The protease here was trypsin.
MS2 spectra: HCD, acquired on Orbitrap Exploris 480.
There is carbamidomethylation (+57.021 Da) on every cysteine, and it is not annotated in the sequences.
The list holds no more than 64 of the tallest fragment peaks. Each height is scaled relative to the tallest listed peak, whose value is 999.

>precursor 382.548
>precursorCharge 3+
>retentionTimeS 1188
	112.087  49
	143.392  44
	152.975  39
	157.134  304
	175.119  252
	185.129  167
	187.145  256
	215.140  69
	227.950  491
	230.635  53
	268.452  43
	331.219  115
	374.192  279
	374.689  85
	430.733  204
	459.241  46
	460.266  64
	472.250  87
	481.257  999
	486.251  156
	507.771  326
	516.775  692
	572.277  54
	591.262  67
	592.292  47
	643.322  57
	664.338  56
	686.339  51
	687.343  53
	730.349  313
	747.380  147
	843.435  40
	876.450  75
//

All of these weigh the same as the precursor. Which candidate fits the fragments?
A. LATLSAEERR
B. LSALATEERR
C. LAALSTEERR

A fits best.

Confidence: 99%
Ions assigned: 112.087 is Imm-R-17; 157.134 is a2; 175.119 is y1; 185.129 is b2; 187.145 is internal TL-28; 215.140 is internal TL; 230.635 is y3(2+); 331.219 is y2; 374.192 is y6(2+); 430.733 is y7(2+); 460.266 is y3; 472.250 is y8-18(2+); 481.257 is y8(2+); 507.771 is y9-18(2+); 516.775 is y9(2+); 572.277 is y4-17; 643.322 is y5-17; 730.349 is y6-17; 747.380 is y6; 843.435 is y7-17